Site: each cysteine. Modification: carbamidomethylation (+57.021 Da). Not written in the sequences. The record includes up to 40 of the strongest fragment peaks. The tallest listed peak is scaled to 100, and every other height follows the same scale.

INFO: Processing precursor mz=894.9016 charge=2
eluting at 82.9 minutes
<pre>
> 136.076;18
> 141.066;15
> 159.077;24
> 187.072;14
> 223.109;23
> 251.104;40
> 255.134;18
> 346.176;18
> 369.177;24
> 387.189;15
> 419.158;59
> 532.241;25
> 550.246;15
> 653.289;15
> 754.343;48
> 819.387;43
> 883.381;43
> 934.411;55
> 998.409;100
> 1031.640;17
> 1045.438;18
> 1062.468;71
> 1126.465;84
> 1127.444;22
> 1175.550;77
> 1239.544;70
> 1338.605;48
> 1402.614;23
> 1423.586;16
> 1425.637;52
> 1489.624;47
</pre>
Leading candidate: N(deam)AISYLQDETETM(ox)TR - near certain
Molecular formula: C73H117N19O31S
Theoretical neutral mass: 1787.7884 Da
Error: +0.2 ppm
Bond coverage: 9 of 14
Source protein: Aldehyde-alcohol dehydrogenase (adhE, A0AAX1K2M4)
Protein positions: 476-490
Organism: Streptococcus mutans
Precursor neutral mass: 1787.789 Da
Order not fixed by the main ion series: N1-A2, E11-R15
Interpreted peaks:
653.289  y5
754.343  y6 +T
883.381  y7 +E
998.409  y8 +D
1126.465  y9 +Q
1239.544  y10 +L
1402.614  y11 +Y
1489.624  y12 +S
187.072  b2 +N(deam)A
387.189  b4 +IS
550.246  b5 +Y
819.387  y7-CH4SO
934.411  y8-CH4SO
1062.468  y9-CH4SO
1175.550  y10-CH4SO
369.177  b4-H2O
532.241  b5-H2O
159.077  a2
223.109  int SY-CO
251.104  int SY
136.076  imm. Y

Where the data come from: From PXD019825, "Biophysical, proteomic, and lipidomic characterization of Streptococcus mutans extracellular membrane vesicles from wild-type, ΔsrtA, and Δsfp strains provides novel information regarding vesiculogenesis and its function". Sample origin: Streptococcus mutans serotype C. Experimental condition: material: cytoplasmic membrane; medium: Terleckyj defined medium; genotype: sfp deletion. Proteolysis: trypsin. Spectra were acquired on Q Exactive HF.